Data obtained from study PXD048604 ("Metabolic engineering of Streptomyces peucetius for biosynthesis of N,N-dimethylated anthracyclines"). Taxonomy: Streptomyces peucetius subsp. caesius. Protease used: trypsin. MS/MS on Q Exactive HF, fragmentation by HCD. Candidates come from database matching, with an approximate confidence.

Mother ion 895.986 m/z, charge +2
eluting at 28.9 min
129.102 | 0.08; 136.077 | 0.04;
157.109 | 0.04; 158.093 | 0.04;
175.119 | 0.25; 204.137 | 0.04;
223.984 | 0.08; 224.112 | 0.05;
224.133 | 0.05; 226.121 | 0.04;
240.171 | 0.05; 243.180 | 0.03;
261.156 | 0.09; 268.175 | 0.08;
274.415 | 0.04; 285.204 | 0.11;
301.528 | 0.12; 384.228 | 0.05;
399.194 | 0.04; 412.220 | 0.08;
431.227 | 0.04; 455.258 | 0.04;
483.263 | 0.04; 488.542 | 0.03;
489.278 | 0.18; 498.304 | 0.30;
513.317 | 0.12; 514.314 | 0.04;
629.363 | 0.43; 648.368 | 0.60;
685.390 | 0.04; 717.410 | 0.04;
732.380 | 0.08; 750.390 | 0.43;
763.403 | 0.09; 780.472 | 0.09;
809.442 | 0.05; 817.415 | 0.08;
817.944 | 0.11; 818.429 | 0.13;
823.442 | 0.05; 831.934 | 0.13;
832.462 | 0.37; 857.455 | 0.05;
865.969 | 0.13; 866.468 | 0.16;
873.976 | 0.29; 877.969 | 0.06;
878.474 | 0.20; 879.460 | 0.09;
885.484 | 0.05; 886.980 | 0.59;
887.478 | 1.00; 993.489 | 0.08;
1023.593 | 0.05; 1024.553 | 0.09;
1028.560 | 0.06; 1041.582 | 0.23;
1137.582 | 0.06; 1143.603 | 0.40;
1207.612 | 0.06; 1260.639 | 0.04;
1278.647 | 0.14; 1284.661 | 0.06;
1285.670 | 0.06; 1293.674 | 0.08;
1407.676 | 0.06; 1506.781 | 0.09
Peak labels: 175.119: y1 +R, 648.368: y6, 763.403: y7 +D, 993.489: y9 +TE, 1207.612: y11 +TI, 1278.647: y12 +A, 1407.676: y13 +E, 1506.781: y14 +V, 831.934: y15²⁺ +R, 285.204: b2 +KR, 513.317: b4 +VE, 685.390: b6 +AT, 1028.560: b9 +ITE, 1143.603: b10 +D, 157.109: y1-H2O, 158.093: y1-NH3, 431.227: y4-NH3, 1260.639: y12-H2O, 268.175: b2-NH3, 780.472: b7-H2O, 886.980: p-H2O²⁺, 887.478: p-NH3²⁺
Top hit: KRVEATITEDSLTTAR - 99%
Modified residues: none; Chemical formula: C74H131N23O28; Explained intensity: 46%; Cleavages seen: 10 of 15; Observed mass: 1789.957 Da; Order not fixed by the main ion series: T8-E9, S11-A15